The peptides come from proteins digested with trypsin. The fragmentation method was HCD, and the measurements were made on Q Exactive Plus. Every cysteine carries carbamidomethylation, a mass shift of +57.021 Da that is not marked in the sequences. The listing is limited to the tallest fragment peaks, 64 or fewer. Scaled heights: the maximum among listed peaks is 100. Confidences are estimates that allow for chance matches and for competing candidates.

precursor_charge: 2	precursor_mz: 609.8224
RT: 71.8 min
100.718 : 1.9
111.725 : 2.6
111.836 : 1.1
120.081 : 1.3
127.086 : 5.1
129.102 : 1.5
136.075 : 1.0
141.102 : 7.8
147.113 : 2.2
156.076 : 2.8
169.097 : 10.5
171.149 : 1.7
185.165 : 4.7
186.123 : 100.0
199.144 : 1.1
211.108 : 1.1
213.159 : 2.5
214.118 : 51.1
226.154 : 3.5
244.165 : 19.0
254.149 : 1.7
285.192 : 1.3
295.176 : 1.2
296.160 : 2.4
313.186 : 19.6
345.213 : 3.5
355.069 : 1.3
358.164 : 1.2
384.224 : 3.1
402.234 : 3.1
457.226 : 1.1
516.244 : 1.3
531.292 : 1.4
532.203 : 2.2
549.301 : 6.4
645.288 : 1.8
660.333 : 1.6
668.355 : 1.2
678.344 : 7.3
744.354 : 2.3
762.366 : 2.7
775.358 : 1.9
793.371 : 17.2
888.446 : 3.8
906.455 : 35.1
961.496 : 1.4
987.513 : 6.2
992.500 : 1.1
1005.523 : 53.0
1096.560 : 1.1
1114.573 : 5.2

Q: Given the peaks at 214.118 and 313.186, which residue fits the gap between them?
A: Difference 99.068, in line with valine (V) (residue mass 99.068).

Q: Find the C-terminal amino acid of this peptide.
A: The residue is lysine (K).

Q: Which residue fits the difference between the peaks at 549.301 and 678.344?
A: The residue matching the gap of 129.043 is glutamate (E), residue mass 129.043.

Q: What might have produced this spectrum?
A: NVVLDEFGTPK
Confidence: almost certain, 99%
Also possible: none

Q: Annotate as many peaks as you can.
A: y1 = 147.113, y2 = 244.165, y3 = 345.213, y4 = 402.234, y5 = 549.301, y6 = 678.344, y7 = 793.371, y8 = 906.455, y9 = 1005.523, b2 = 214.118, b3 = 313.186, y1-H2O = 129.102, y2-H2O = 226.154, y4-H2O = 384.224, y5-H2O = 531.292, y6-H2O = 660.333, y7-H2O = 775.358, y8-H2O = 888.446, y9-H2O = 987.513, b3-H2O = 295.176, b3-NH3 = 296.160, a2 = 186.123, a3 = 285.192, internal-VV-CO = 171.149, internal-VL-CO = 185.165, internal-VV = 199.144, internal-VL = 213.159, internal-VLDE = 457.226, imm F = 120.081

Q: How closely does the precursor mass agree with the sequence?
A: The mass error is +0.9 ppm, as the calculated m/z is 609.8219.

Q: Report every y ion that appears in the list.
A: y1, y2, y3, y4, y5, y6, y7, y8 and y9.

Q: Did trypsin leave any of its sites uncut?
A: Count: 0.